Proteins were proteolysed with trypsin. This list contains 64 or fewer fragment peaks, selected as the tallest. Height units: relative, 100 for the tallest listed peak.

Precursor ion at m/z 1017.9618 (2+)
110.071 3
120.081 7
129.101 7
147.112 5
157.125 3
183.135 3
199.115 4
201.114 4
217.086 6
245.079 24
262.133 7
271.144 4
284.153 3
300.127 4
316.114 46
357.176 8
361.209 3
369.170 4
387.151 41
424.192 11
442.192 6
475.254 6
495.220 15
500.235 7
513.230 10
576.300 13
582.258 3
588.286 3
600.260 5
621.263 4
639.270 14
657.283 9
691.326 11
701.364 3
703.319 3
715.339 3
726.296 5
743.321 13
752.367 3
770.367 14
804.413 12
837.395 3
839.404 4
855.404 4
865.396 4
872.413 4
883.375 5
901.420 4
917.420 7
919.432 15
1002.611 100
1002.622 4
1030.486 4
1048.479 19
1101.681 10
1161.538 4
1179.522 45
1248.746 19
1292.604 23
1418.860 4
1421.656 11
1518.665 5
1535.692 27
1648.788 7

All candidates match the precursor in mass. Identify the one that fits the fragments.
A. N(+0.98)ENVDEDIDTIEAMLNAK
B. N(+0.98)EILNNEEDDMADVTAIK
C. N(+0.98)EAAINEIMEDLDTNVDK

Answer: C, N(+0.98)EAAINEIMEDLDTNVDK. Matched b and y ions: 2 for A, 2 for B and 18 for C.

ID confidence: 99%
Peak identities: 129.10: y_1-18; 147.11: y_1; 245.08: b_2; 316.11: b_3; 357.18: INE internal; 361.21: y_3; 387.15: b_4; 475.25: y_4; 500.24: b_5; 576.30: y_5; 691.33: y_6; 726.30: b_7-17; 743.32: b_7; 804.41: y_7; 901.42: y_8-18; 919.43: y_8; 1048.48: y_9; 1179.52: y_10; 1292.60: y_11; 1421.66: y_12; 1518.67: y_13-17; 1535.69: y_13; 1648.79: y_14